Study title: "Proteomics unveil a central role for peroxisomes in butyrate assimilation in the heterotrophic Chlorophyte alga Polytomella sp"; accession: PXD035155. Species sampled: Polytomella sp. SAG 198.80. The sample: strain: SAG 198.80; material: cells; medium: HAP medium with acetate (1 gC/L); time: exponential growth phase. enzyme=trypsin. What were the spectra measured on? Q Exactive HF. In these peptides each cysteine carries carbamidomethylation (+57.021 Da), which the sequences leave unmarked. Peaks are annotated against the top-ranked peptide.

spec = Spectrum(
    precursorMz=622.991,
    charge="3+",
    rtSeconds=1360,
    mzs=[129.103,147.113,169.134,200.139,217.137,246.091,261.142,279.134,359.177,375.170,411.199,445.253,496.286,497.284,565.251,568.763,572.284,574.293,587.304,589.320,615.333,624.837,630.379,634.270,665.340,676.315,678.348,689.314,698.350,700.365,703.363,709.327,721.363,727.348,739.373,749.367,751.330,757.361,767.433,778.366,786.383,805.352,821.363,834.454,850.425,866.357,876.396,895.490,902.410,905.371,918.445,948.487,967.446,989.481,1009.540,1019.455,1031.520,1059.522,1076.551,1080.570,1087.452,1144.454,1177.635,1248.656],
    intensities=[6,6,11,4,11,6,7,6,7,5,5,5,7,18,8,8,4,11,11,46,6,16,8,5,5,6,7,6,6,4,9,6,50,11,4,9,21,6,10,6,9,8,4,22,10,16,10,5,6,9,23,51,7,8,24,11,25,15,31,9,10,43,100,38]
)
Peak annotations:
147.11	y1 +K
630.38	y5
767.43	y6 +H
895.49	y7 +Q
1009.54	y8 +N
1080.57	y9 +A
1177.64	y10 +P
589.32	y10++
1248.66	y11 +A
624.84	y11++
698.35	y12++ +M(+15.99)
359.18	b3 +LMN
129.10	y1-H2O
217.14	a2
375.17	int. NLM(+15.99)
411.20	int. PANQ
676.32	int. PANQHQ
Rank 1: LMNLM(+15.99)APANQHQELIK
Match probability: 80%
Close rivals: LM(+15.99)NLMAPANQHQELIK 15%
Protein match: sulfate adenylyltransferase (PPAR00522_LOCUS951, A0A7S0UMV0); Precursor neutral mass: 1865.951 Da